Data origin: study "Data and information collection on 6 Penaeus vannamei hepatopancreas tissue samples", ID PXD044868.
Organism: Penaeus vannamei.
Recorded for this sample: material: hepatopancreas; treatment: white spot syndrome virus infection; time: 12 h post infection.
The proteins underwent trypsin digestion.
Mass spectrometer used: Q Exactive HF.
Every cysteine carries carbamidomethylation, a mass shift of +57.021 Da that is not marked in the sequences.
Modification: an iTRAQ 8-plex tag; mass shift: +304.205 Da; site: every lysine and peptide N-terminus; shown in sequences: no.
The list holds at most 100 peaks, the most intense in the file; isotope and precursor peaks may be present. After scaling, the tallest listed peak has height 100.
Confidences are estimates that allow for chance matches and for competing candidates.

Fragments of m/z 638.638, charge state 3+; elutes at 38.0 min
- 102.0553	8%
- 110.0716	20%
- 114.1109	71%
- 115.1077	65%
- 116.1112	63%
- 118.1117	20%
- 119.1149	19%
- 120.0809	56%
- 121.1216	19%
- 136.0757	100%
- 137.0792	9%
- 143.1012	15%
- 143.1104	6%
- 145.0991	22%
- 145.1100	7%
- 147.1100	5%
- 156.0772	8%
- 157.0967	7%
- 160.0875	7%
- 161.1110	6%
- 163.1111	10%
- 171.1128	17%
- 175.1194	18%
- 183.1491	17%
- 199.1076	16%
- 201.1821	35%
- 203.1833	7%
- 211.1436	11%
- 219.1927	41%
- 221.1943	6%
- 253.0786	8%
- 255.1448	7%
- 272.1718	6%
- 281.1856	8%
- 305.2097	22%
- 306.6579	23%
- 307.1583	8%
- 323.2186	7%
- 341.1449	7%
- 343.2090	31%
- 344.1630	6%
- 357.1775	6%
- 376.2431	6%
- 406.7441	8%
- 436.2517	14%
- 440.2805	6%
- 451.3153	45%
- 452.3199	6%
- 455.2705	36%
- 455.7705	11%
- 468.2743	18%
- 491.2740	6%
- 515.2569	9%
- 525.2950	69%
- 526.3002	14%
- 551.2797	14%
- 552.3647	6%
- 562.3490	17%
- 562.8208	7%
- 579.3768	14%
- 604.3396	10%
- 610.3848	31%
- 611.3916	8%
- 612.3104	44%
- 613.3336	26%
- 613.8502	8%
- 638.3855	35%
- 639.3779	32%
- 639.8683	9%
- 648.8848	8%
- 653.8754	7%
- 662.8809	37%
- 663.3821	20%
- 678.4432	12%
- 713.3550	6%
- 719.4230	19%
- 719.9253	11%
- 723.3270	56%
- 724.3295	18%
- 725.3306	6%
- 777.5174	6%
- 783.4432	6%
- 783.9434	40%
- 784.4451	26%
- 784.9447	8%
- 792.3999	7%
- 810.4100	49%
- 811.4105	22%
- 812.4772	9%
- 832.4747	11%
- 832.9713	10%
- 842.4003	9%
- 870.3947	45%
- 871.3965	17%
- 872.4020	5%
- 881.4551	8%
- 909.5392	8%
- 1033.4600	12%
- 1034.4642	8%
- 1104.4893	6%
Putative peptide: MDGDFYAPTPGDAPR
Confidence: almost certain, 99%
Theoretical neutral mass: 1912.8932 Da
Intensity explained: 46%
Backbone bonds with an ion: 12 of 14
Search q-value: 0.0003
Measured neutral mass: 1912.892 Da
Identified fragments:
reporter ion 114.1109
reporter ion 115.1077
reporter ion 116.1112
reporter ion 118.1117
reporter ion 119.1149
reporter ion 121.1216
immonium Y 136.0757
immonium Y 13C 137.0792
y1 175.1194
y2-NH3 255.1448
y2 272.1718
whole tag 305.2097
y6++ 306.6579
y6++ 13C 307.1583
int(PGDA) 341.1449
y3 343.2090
y7++ 357.1775
b1 436.2517
y5 515.2569
b2 551.2797
y6 612.3104
y7 713.3550
b4 723.3270
b4 13C 724.3295
b4 13C2 725.3306
y8-H2O 792.3999
y8 810.4100
y8 13C 811.4105
a5 842.4003
b5 870.3947
b5 13C 871.3965
b5 13C2 872.4020
y9 881.4551
b6 1033.4600
b6 13C 1034.4642
b7 1104.4893